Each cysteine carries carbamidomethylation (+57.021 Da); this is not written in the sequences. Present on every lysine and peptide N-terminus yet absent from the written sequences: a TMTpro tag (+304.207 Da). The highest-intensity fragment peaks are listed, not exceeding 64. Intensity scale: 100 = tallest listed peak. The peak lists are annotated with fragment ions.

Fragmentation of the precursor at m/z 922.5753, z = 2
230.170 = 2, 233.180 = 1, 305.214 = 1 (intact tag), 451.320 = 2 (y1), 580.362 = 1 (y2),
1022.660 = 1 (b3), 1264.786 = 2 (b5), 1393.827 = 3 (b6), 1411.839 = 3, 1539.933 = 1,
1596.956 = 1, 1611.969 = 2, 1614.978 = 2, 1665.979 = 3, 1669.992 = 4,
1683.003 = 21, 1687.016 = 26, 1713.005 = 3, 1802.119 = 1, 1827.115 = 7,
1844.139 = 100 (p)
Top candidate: RKELEEK (45%); alternatively REKLEEK (30%); alternatively RKEEIEK (15%)
The fragments do not clearly separate these candidates.

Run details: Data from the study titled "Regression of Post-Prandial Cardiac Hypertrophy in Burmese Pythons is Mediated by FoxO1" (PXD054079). The analysed material came from Python bivittatus. Digestion was done with trypsin. Data were collected on Q Exactive HF-X. Note that fragments of known charge are reported as if singly charged.